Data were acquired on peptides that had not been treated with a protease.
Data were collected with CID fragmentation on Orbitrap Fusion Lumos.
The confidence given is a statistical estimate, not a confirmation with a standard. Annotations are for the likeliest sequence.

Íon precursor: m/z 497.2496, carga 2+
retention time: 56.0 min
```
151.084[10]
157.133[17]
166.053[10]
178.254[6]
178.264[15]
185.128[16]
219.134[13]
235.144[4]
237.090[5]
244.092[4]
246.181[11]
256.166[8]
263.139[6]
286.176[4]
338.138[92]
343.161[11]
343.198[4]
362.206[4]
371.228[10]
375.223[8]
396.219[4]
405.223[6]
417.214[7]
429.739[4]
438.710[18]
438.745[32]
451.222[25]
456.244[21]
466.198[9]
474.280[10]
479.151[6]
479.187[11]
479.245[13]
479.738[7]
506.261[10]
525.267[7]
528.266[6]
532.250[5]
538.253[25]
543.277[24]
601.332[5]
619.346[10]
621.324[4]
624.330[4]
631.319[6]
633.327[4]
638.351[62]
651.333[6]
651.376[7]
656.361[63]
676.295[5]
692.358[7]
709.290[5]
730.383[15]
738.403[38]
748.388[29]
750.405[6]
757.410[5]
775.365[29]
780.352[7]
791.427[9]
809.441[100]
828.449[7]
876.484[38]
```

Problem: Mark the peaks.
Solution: 166.053 [y1 +M[+15.9949]], 237.090 [y2 +A], 338.138 [y3 +T], 451.222 [y4 +I], 538.253 [y5 +S], 651.333 [y6 +L], 750.405 [y7 +V], 244.092 [b2 +NE], 343.161 [b3 +V], 456.244 [b4 +L], 543.277 [b5 +S], 656.361 [b6 +I], 757.410 [b7 +T], 828.449 [b8 +A], 633.327 [y6-18], 525.267 [b5-18], 638.351 [b6-18], 286.176 [internal-ITA]

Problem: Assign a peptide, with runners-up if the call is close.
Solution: NEVLSITAM[+15.9949]
Match confidence: high

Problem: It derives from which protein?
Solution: ATP-dependent RNA helicase DHX15 (DHX15, O43143), residues 585 to 593.

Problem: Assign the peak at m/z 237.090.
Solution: Peak m/z 237.090 -> y2: the last 2 residues (AM), charge 1+.